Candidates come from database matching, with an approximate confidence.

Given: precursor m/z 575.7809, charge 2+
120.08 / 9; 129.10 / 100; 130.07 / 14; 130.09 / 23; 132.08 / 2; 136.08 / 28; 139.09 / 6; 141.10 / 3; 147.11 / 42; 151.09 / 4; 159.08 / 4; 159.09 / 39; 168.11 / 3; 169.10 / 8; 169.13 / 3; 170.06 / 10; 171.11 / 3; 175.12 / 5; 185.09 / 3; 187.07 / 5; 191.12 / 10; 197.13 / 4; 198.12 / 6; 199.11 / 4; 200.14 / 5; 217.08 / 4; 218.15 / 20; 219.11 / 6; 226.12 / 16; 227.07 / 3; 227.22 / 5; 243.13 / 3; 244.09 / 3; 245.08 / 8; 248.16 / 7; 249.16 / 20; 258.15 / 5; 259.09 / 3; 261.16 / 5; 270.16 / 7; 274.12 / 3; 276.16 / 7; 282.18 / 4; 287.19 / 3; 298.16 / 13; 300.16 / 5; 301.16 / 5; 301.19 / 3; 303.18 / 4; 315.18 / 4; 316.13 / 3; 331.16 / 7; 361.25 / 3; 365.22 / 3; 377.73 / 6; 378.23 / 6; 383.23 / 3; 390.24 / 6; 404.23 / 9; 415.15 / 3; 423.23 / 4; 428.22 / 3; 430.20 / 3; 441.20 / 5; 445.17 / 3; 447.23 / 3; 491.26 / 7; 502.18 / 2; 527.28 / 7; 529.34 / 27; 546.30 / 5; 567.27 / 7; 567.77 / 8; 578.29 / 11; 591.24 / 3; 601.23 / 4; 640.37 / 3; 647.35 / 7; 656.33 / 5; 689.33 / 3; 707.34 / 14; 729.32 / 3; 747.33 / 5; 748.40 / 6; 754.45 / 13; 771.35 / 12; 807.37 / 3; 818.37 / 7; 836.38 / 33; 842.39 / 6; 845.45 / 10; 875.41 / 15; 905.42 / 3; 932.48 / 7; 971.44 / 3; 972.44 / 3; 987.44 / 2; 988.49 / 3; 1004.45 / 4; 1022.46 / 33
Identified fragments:
| m/z | ion |
|---|---|
| 147.11 | y1 +K |
| 218.15 | y2 +A |
| 404.23 | y3 +W |
| 491.26 | y4 +S |
| 578.29 | y5 +S |
| 707.34 | y6 +E |
| 836.38 | y7 +E |
| 1022.46 | y8 +W |
| 315.18 | b2 +KW |
| 747.33 | b6 |
| 1004.45 | b8 +WA |
| 129.10 | y1-18 |
| 130.09 | y1-17 |
| 200.14 | y2-18 |
| 689.33 | y6-18 |
| 818.37 | y7-18 |
| 298.16 | b2-17 |
| 729.32 | b6-18 |
| 287.19 | a2 |
| 567.27 | prec-17^2+ |
| 445.17 | WEE internal |
| 159.09 | Imm-W |
| 567.77 | prec-17^2+ 13C |
Putative peptide: KWEESSWAK
Match probability: 0.99
PTMs: none
Formula: C53H75N13O16
Calculated mass: 1149.5455 Da
Error: +1.5 ppm
Matched intensity: 46%
Bonds covered: 8 of 8
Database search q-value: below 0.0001
Species: Danio rerio
Neutral mass: 1149.547 Da
Likely interfering peptide: AFSPTTVNTGR, charge 2, m/z 575.80; its peaks: y1 175.12, b2 219.11, y4 447.23, y5 546.30, y6 647.35, y7 748.40, y8 845.45, y9 932.48

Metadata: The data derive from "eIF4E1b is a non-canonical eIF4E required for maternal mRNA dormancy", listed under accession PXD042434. Species of origin: Danio rerio. Peptides were produced with trypsin as the protease. Fragmented using HCD.